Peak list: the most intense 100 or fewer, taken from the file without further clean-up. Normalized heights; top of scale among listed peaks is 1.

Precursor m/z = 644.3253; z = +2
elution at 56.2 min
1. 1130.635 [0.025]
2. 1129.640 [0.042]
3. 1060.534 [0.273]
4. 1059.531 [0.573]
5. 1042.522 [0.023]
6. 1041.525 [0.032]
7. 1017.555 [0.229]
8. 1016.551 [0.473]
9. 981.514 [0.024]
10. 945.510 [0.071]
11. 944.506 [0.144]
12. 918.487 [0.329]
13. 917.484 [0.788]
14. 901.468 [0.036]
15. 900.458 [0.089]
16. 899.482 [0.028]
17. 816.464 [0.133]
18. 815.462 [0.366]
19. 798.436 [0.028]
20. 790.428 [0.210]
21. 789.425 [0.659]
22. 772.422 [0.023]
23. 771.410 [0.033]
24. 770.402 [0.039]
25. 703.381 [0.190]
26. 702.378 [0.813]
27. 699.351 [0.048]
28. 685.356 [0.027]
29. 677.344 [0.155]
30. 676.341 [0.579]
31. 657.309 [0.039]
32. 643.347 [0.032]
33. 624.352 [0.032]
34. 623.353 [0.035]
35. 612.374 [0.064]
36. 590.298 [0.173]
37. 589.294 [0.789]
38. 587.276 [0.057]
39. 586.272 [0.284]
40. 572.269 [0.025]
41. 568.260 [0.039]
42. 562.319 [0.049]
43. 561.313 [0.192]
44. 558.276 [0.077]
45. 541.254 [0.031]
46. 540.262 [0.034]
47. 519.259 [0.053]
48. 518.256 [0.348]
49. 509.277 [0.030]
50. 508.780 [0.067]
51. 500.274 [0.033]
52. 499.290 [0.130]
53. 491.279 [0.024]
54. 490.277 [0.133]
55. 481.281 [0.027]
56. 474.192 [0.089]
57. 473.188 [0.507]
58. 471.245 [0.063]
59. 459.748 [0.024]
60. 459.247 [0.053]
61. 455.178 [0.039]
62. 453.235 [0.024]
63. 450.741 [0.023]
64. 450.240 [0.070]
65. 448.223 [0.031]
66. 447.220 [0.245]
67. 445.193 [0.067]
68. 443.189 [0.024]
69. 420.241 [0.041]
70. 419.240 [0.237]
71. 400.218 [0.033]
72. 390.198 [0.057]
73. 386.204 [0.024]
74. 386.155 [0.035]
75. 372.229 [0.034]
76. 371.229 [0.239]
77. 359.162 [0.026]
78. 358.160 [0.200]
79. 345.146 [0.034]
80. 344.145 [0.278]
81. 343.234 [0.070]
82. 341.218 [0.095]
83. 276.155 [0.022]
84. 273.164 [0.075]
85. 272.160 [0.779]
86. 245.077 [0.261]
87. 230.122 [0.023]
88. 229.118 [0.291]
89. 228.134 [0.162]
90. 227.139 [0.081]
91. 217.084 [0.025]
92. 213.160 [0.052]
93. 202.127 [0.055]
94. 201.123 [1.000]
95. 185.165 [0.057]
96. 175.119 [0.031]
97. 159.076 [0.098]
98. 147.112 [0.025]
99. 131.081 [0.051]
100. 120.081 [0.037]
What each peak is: y1 (147.112); y2 (276.155); y3 (390.198); y4 (447.220); y5 (518.256); y6 (589.294); y7 (702.378); y8 (815.462); y9 (944.506); y10 (1059.531); b2 (229.118); b3 (344.145); b4 (473.188); b5 (586.272); b6 (699.351); y6-NH3 (572.269); y7-NH3 (685.356); y8-NH3 (798.436); y10-H2O (1041.525); b4-H2O (455.178); b5-H2O (568.260); a2 (201.123); a4 (445.193); a5 (558.276); int DE-CO (217.084); int DE (245.077); int IDE (358.160); int IDEL (471.245); a2 13C (202.127); b2 13C (230.122); b3 13C (345.146); int IDE 13C (359.162); y4 13C (448.223); b4 13C (474.192); y5 13C (519.259); b5 13C (587.276); y6 13C (590.298); y7 13C (703.381); y8 13C (816.464); y9 13C (945.510); y10-H2O 13C (1042.522); y10 13C (1060.534)
Putative peptide: DIDELIAAGNEK, probability 0.99
Formula: C54H90N14O22
Monoisotopic mass: 1286.6354 Da
Mass error: +0.5 ppm
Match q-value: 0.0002
Measured neutral mass: 1286.636 Da
Order not shown by the fragments: D1-I2
Further peaks fit a co-eluting peptide: SAIVQIDAAPFR [z=2] - b2 (159.076); y1 (175.119); b3 (272.160); b4 (371.229); y3 (419.240); y4 (490.277); b5 (499.290); y5 (561.313); b6 (612.374); y6 (676.341); y7 (789.425); y8 (917.484); y9 (1016.551); y10 (1129.640)

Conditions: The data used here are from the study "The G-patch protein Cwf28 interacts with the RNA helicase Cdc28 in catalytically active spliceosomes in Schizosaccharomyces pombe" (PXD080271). Sample origin: Schizosaccharomyces pombe. The study asks which proteins associate with the essential fission yeast G-patch protein Cwf28, to place it within the spliceosome. Native Cwf28-containing complexes were isolated by tandem affinity purification from a TAP-tagged strain and identified by LC-MS/MS. Two biological replicates were each measured in technical duplicate, with no control pulldown. Conditions of this sample: strain: h- cwf28-TAP::KanMX4; genotype: Cwf28 C-terminally TAP-tagged; material: tandem affinity purification eluate from cells; treatment: bait: Cwf28-TAP; medium: YE + 5S, 32 °C; extract: tandem affinity purification, tryptic digest. The protein sample was treated with trypsin for digestion. Instrument: LTQ Orbitrap Elite (fragmentation by HCD).